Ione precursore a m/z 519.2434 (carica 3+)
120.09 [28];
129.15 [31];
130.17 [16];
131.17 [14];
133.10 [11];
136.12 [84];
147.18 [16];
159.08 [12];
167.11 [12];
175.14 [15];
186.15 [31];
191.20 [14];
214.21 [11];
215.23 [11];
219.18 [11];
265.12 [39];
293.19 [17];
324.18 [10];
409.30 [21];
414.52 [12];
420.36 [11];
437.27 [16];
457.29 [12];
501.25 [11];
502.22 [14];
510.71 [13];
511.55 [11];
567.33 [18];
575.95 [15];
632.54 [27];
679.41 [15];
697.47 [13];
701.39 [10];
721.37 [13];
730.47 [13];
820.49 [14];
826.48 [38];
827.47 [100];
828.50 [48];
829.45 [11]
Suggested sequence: YELEGHPYFSSAR [0.99]
PTMs: none
Monoisotopic mass: 1554.7103 Da
Error: -1.2 ppm
Share of listed intensity explained: 56%
Bonds covered: 7 of 12
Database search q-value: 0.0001
Taxon: Exaiptasia diaphana
Precursor neutral mass: 1554.708 Da
Fragment ions:
y1+: 175.14
y4+: 420.36
y5+: 567.33
y6+: 730.47
y7+: 827.47
y7++: 414.52
y10++: 575.95
y11++: 632.54
b2+: 293.19
b7+: 826.48
a2+: 265.12
imm F: 120.09
imm Y: 136.12
y7+ M+1: 828.50

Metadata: Sample origin: Exaiptasia diaphana. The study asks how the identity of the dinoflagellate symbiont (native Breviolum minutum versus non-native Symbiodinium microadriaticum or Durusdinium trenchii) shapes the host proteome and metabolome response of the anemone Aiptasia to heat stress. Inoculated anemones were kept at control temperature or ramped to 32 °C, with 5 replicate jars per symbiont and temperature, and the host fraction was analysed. Sample details: material: host tissue fraction (symbionts removed). Digestion enzyme: trypsin. For these measurements the instrument was Orbitrap Fusion Lumos and fragmentation was done by HCD. Fragment m/z values are accurate only to about 0.5.